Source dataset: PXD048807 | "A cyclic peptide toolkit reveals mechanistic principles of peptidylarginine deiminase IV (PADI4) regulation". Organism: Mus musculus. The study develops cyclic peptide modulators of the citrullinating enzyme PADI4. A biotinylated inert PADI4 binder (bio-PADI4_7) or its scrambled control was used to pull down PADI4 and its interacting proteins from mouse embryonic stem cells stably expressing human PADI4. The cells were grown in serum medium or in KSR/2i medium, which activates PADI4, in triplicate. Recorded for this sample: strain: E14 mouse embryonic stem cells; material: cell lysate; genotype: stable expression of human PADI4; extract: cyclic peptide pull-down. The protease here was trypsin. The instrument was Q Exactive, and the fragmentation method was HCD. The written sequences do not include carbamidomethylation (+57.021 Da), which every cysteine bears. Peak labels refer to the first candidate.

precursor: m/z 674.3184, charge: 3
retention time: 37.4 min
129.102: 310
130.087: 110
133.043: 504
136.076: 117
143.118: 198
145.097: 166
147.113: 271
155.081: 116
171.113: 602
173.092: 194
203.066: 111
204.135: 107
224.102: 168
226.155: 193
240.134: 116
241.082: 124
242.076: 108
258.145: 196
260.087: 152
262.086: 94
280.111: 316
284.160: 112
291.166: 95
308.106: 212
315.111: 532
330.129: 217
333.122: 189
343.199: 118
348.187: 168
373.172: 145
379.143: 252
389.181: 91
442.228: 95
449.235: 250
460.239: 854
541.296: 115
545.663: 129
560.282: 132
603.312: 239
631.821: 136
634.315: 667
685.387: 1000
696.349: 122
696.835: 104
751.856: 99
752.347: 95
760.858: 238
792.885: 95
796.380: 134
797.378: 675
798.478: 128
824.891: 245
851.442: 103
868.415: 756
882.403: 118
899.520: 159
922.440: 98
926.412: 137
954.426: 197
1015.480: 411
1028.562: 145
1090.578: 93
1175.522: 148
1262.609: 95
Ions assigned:
m/z 129.10: y1-H2O
m/z 130.09: y1-NH3
m/z 143.12: a2
m/z 147.11: y1
m/z 171.11: b2
m/z 173.09: y3-H2O++
m/z 203.07: int(SD)
m/z 226.16: int(PK)
m/z 240.13: b3-H2O
m/z 242.08: int(GSD-H2O)
m/z 258.15: b3
m/z 260.09: int(GSD)
m/z 330.13: int(AEE)
m/z 343.20: y6++
m/z 373.17: b4
m/z 442.23: y4-H2O
m/z 460.24: y4
m/z 631.82: y11++
m/z 685.39: y6
m/z 751.86: y13-H2O++
m/z 752.35: y13-NH3++
m/z 760.86: y13++
m/z 796.38: y14++
m/z 798.48: y7
m/z 824.89: y15++
m/z 882.40: y16++
m/z 899.52: y8
m/z 954.43: y18++
m/z 1028.56: y9
Call: LGSDGAEESM(+15.99)ETLPKPSEK (prob. 99%)
Theoretical neutral mass: 2019.9307 Da; Error: +1.3 ppm; Matched intensity: 46%; Precursor neutral mass: 2019.933 Da